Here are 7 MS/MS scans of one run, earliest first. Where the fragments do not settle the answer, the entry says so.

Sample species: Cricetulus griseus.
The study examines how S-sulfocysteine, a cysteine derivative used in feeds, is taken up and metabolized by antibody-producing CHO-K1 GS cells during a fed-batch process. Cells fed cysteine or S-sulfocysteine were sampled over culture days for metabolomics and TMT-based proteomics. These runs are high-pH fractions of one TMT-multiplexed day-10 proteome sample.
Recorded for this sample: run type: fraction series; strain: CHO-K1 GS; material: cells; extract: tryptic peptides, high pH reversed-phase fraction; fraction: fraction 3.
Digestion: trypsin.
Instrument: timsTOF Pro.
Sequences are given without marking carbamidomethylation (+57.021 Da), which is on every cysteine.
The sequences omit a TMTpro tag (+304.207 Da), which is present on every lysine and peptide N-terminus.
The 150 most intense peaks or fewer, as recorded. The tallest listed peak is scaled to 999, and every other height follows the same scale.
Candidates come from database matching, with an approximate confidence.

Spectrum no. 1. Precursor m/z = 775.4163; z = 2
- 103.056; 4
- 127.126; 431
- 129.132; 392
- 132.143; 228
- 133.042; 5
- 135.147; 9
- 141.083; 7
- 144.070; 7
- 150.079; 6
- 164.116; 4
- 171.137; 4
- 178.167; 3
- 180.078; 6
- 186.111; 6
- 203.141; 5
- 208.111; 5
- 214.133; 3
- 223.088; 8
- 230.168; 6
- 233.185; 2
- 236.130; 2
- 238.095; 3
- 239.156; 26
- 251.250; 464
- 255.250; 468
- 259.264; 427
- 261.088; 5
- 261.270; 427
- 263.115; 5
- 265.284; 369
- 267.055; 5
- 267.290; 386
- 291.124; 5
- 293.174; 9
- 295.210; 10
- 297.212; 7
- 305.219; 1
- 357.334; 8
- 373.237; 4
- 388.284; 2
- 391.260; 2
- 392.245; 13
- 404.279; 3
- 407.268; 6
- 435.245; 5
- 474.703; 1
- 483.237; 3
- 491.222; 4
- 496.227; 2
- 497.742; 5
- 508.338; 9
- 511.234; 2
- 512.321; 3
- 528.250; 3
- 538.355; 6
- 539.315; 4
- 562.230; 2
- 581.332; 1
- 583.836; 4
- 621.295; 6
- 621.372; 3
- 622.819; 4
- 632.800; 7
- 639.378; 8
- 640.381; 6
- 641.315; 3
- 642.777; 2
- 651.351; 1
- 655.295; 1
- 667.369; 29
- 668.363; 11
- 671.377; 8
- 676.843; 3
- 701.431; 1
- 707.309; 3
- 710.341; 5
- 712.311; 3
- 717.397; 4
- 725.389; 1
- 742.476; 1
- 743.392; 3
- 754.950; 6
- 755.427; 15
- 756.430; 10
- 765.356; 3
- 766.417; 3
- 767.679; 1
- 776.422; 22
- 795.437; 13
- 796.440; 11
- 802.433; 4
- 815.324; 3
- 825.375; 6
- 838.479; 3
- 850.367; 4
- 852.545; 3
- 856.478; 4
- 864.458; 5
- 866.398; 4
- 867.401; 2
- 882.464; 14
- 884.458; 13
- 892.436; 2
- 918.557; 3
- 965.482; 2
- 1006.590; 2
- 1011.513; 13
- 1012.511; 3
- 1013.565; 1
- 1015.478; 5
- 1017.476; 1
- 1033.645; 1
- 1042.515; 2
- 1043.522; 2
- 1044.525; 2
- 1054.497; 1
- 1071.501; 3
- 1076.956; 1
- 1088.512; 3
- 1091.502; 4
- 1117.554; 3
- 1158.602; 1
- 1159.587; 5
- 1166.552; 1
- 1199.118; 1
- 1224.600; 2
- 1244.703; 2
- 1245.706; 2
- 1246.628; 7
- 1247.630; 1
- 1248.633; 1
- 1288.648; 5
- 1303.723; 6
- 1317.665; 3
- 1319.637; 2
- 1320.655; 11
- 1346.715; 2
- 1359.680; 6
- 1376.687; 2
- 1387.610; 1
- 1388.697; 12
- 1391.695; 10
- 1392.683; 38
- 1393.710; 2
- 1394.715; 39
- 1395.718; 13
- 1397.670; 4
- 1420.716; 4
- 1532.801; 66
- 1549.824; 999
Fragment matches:
508.338 → y2
668.363 → y3
1011.513 → y6
1158.602 → y7
392.245 → b1
539.315 → b2
667.369 → b3
795.437 → b4
882.464 → b5
651.351 → y3-17
497.742 → y6-17^2
864.458 → b5-18
639.378 → a3
766.417 → prec-18^2
1549.824 → prec
133.042 → immonium C(cam)
127.126 → tag reporter
129.132 → tag reporter
132.143 → tag reporter
135.147 → tag reporter
640.381 → a3 isotope
796.440 → b4 isotope
1012.511 → y6 isotope
Peptide: SFQQSCGK, 90%
Intensity explained: 41%
Bond coverage: 6 of 7

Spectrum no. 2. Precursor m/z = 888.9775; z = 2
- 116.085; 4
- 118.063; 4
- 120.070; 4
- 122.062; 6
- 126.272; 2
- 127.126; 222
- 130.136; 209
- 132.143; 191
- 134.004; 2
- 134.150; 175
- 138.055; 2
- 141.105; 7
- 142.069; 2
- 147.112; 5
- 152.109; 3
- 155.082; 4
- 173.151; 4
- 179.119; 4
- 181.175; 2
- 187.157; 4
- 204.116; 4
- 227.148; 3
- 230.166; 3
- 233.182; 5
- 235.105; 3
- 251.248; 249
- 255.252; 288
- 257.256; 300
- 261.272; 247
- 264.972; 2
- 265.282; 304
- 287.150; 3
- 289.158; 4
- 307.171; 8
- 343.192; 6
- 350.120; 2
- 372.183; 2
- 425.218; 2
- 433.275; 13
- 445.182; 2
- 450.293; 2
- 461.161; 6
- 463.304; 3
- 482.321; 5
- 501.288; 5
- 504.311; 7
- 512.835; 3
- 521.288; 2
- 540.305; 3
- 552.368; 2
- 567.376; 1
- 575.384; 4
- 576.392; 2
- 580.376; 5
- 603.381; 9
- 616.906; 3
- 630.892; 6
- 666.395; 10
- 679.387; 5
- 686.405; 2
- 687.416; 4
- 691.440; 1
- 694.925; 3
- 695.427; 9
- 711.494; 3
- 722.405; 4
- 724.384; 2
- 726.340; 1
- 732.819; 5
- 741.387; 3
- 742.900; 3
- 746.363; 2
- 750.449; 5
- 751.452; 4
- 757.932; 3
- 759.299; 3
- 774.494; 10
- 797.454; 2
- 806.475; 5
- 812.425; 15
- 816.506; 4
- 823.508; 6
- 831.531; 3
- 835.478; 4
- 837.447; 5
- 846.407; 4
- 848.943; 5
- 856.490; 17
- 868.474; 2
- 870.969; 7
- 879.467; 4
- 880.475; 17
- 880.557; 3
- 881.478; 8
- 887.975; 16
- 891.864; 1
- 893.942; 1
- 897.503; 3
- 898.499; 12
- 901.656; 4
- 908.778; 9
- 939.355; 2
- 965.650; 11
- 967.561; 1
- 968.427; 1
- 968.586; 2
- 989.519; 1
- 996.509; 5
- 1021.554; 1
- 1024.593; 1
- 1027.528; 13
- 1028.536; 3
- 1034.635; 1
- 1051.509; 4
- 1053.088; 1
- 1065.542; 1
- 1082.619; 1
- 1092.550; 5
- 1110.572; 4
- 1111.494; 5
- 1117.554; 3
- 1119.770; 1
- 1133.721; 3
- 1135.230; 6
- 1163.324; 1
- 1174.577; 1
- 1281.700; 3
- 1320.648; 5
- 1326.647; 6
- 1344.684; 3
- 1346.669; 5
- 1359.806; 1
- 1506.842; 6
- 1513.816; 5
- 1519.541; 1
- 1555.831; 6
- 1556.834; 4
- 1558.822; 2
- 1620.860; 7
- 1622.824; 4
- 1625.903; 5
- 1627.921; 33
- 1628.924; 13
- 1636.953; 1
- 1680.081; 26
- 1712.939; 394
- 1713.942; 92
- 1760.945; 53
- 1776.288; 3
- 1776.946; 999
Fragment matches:
797.454 → y4
898.499 → y5
1027.528 → y6
1174.577 → y7
1344.684 → y9
433.275 → b1
504.311 → b2
603.381 → b3
879.467 → b5
1326.647 → b9
1110.572 → y7-64
575.384 → a3
880.475 → prec-17^2
1776.946 → prec
127.126 → tag reporter
130.136 → tag reporter
132.143 → tag reporter
134.150 → tag reporter
576.392 → a3 isotope
1028.536 → y6 isotope
Peptide: QAVM(ox)ETMSQK, 90%
Intensity explained: 43%
Bond coverage: 7 of 9

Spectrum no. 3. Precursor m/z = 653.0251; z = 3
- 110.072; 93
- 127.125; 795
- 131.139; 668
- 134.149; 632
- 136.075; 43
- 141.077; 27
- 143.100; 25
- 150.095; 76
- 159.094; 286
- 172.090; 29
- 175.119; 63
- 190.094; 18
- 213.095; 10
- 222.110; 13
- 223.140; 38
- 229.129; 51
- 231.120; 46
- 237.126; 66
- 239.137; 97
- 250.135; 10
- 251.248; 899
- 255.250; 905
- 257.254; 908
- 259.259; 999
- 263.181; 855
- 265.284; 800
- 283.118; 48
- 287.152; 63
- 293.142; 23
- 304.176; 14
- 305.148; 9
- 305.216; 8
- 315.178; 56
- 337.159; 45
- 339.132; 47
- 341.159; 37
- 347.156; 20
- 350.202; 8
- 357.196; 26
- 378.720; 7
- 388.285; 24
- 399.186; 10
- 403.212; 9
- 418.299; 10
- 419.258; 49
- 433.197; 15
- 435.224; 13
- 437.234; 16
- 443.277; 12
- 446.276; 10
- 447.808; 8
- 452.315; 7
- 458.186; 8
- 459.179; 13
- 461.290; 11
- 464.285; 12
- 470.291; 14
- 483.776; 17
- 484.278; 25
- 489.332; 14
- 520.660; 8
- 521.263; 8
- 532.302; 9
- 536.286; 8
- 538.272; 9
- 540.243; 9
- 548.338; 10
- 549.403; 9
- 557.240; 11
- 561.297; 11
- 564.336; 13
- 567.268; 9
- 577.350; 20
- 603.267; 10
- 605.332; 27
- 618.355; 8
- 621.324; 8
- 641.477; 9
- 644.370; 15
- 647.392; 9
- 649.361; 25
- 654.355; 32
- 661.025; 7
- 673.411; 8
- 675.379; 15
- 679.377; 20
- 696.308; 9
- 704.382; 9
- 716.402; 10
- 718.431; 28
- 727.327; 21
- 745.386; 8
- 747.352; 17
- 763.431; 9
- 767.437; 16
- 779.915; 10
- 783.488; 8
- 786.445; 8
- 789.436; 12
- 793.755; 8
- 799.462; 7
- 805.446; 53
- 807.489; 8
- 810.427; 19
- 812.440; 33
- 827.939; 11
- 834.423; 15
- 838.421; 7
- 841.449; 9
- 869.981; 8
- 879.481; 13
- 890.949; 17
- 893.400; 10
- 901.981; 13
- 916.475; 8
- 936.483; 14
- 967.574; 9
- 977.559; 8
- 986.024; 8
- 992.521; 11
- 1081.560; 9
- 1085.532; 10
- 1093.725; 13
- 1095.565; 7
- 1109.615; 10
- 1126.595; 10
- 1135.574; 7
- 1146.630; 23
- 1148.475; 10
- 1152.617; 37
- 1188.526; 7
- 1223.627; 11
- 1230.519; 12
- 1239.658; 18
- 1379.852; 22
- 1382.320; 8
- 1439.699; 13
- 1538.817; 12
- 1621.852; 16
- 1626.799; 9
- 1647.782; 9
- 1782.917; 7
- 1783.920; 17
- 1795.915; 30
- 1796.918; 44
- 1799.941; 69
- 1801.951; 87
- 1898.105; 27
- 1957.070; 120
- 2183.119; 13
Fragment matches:
175.119 → y1
433.197 → y3
483.776 → y5^2
1081.560 → y6
1152.617 → y7
1239.658 → y8
1538.817 → y10
419.258 → b1
605.332 → b2
718.431 → b3
805.446 → b4
1782.917 → b10
1135.574 → y7-17
577.350 → a2
1957.070 → prec
159.094 → immonium W
305.216 → cleaved tag
127.125 → tag reporter
131.139 → tag reporter
134.149 → tag reporter
Peptide: NWLSADTKEER, 90%
Intensity explained: 27%
Bond coverage: 8 of 10

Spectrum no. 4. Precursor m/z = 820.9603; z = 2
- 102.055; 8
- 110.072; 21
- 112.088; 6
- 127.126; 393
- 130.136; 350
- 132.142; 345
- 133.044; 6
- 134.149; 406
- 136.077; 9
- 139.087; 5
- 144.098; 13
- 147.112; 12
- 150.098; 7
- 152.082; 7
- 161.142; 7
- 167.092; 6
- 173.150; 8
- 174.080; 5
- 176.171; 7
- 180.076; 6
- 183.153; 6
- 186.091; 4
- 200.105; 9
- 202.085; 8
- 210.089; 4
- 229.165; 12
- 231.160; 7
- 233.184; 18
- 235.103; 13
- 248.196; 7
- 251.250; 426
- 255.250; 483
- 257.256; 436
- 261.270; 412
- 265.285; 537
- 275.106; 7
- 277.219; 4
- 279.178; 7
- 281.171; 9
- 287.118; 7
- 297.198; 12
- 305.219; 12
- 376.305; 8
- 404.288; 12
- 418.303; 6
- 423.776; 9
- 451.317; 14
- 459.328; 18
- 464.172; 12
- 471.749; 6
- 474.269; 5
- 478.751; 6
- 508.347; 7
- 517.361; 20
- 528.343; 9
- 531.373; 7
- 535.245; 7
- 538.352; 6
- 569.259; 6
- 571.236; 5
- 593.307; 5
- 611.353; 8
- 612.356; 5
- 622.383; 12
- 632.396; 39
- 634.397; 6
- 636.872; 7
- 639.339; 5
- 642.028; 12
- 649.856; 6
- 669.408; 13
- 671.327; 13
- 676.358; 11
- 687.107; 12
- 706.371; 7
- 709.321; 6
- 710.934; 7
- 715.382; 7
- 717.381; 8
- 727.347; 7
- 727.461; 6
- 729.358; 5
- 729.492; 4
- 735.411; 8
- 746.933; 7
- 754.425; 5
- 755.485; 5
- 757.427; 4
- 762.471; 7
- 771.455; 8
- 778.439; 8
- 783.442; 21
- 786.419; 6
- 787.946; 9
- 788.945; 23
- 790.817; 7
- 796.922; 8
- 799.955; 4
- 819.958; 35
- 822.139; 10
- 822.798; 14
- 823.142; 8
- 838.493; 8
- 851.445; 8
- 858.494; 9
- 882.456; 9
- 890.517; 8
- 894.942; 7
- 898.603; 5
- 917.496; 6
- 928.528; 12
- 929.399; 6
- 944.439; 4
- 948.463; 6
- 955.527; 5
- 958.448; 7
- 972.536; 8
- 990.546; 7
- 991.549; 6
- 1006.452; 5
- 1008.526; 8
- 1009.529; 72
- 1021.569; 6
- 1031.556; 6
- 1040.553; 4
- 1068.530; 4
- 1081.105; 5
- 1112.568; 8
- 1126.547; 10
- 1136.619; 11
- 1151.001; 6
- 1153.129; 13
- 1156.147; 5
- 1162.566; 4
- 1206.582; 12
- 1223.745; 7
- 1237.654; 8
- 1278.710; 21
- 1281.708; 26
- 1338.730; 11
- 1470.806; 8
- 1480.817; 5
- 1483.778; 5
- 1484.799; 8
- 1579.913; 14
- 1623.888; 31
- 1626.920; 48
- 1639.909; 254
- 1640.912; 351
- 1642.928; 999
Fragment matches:
451.317 → y1
538.352 → y2
783.442 → y4
1009.529 → y6
1237.654 → y8
404.288 → b1
517.361 → b2
632.396 → b3
858.494 → b5
972.536 → b6
1640.912 → prec
102.055 → immonium E
127.126 → tag reporter
130.136 → tag reporter
132.142 → tag reporter
134.149 → tag reporter
Peptide: VLDPENMSK, 90%
Intensity explained: 31%
Bond coverage: 7 of 8

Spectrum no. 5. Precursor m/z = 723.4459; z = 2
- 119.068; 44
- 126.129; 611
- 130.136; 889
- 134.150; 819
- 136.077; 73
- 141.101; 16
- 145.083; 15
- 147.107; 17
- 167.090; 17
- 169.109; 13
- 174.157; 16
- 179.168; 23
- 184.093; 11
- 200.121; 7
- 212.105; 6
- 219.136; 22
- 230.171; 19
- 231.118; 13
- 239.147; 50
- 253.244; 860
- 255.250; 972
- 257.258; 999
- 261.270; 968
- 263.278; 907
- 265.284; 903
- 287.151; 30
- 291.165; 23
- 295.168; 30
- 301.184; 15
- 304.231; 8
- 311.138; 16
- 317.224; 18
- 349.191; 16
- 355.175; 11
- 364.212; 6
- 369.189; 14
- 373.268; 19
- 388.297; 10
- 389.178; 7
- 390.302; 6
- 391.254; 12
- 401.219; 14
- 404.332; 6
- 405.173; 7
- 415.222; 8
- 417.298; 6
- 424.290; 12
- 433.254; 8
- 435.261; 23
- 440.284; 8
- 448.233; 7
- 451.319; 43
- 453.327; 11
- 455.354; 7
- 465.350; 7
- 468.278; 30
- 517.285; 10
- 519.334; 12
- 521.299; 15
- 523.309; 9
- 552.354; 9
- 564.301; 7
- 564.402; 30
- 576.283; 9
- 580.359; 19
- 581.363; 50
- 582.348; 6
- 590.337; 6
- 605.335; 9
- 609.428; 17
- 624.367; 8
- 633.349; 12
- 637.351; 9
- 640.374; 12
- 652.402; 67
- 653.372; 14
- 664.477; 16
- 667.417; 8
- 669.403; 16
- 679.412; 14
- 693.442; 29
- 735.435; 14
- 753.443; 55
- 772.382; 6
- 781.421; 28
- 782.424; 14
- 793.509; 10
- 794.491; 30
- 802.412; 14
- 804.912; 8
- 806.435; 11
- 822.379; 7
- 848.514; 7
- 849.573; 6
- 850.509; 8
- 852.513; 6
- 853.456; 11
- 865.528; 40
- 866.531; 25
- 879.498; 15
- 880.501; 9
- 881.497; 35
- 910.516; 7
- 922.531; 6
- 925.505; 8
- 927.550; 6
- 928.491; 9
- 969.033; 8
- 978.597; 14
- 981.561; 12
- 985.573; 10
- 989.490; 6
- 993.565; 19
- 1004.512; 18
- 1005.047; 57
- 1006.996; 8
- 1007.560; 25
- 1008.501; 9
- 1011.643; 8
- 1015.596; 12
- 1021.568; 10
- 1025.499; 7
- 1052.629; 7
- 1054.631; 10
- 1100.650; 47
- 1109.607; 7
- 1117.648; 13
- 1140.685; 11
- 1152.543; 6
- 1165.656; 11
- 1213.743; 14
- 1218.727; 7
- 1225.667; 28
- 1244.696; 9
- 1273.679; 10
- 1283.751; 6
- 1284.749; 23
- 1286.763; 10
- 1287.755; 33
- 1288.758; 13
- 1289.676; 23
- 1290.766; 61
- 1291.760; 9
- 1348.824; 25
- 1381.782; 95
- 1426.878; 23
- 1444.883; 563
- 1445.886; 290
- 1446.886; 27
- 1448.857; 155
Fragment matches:
451.319 → y1
580.359 → y2
693.442 → y3
794.491 → y4
865.528 → y5
978.597 → y6
468.278 → b1
581.363 → b2
652.402 → b3
753.443 → b4
735.435 → b4-18
848.514 → b5-18
440.284 → a1
1445.886 → prec
136.077 → immonium Y
126.129 → tag reporter
130.136 → tag reporter
134.150 → tag reporter
866.531 → y5 isotope
1446.886 → prec isotope
Peptide: YLATIEK, 75% / YIATIEK, 15%
These differ only by I and L, which have the same mass.

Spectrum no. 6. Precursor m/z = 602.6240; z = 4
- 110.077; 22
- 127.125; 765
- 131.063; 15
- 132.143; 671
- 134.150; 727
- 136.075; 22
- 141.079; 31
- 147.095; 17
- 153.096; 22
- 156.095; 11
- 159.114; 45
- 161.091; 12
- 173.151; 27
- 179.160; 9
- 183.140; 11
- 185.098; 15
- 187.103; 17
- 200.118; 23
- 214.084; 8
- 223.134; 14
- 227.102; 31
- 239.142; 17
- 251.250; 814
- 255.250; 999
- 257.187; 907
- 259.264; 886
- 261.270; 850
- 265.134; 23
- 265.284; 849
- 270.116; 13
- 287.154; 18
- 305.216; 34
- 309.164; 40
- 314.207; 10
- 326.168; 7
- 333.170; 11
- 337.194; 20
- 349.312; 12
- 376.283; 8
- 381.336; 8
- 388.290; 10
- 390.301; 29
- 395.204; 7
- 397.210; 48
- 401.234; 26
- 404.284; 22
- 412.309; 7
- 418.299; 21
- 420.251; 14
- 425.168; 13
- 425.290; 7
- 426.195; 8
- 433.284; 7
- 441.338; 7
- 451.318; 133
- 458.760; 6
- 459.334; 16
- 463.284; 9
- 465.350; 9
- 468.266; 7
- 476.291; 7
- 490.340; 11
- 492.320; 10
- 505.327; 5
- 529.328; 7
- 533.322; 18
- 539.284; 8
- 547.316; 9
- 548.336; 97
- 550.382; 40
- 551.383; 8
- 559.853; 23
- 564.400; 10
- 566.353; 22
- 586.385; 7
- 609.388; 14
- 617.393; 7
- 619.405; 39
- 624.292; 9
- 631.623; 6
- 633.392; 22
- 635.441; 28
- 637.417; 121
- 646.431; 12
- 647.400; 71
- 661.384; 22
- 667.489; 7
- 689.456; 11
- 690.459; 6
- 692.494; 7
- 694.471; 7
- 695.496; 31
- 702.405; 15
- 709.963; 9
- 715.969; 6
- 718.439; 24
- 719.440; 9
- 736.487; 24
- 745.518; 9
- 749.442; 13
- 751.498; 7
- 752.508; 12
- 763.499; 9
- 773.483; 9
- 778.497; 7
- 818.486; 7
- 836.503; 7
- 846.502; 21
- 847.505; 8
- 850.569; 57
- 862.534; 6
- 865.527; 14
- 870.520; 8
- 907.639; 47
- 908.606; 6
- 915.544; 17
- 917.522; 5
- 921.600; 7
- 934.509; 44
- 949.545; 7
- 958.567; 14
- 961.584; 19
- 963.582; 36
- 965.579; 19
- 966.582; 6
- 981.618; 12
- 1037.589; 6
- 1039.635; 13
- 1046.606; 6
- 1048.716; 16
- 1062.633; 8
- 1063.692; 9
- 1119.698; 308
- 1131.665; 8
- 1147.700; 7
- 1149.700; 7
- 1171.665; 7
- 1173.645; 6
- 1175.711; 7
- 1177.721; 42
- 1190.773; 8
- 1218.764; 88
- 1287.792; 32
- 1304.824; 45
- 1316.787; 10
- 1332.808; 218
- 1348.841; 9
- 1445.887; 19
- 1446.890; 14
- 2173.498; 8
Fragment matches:
451.318 → y1
550.382 → y2
637.417 → y3
736.487 → y4
865.527 → y5
702.405 → y10^2
418.299 → b1
1119.698 → b5
1218.764 → b6
1332.808 → b7
1445.887 → b8
836.503 → b10^2
619.405 → y3-18
529.328 → y7-18^2
390.301 → a1
1190.773 → a6
305.216 → cleaved tag
127.125 → tag reporter
132.143 → tag reporter
134.150 → tag reporter
551.383 → y2 isotope
1446.890 → b8 isotope
Peptide: LKGPDVNLPEVSVK, 90%
Intensity explained: 31%
Bond coverage: 11 of 13

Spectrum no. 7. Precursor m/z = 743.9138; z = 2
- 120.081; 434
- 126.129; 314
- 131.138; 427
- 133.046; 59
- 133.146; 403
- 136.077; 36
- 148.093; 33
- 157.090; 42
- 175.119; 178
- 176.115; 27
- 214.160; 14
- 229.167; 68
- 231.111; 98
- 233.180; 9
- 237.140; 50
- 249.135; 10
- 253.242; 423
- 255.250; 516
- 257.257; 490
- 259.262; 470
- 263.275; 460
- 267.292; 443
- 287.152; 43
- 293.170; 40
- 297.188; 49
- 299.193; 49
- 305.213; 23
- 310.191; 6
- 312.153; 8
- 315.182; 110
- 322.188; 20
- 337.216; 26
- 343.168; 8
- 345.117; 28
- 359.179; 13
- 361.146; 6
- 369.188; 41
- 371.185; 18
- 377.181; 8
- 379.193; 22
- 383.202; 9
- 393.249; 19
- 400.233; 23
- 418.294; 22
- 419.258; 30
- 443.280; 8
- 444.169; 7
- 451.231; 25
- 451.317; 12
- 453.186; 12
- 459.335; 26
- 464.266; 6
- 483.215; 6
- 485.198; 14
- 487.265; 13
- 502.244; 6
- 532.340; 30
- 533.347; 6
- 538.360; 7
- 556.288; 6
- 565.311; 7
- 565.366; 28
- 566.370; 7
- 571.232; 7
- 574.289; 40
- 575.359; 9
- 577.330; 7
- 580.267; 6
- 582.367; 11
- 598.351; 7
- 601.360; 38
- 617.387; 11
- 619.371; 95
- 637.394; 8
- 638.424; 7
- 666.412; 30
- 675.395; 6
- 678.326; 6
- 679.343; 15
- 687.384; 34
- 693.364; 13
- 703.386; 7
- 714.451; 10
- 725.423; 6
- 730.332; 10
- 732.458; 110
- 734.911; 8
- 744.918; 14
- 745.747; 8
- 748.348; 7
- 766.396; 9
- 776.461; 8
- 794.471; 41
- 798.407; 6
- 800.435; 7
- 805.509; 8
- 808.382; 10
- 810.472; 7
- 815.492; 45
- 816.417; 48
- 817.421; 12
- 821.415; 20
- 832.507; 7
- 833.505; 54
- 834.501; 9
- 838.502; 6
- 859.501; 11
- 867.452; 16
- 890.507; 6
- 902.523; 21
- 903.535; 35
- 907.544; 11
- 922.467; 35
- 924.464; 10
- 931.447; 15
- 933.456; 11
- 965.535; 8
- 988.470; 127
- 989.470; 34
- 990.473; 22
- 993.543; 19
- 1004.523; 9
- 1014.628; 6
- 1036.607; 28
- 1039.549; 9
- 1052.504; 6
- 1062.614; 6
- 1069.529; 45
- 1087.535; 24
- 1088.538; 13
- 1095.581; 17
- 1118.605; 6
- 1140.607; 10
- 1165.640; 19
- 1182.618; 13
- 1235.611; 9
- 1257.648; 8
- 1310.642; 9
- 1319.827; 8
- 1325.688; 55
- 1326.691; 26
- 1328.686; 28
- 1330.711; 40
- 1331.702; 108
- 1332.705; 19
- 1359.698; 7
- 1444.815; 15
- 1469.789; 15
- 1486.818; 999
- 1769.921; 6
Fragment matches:
175.119 → y1
322.188 → y2
451.231 → y3
580.267 → y4
693.364 → y5
821.415 → y6
922.467 → y7
1069.529 → y8
418.294 → b1
565.366 → b2
666.412 → b3
794.471 → b4
907.544 → b5
1036.607 → b6
1165.640 → b7
1052.504 → y8-17
776.461 → b4-18
638.424 → a3
734.911 → prec-18^2
1486.818 → prec
120.081 → immonium F
305.213 → cleaved tag
126.129 → tag reporter
131.138 → tag reporter
133.146 → tag reporter
566.370 → b2 isotope
Peptide: IFTQLEEFR, 90%
Intensity explained: 37%
Bond coverage: 8 of 8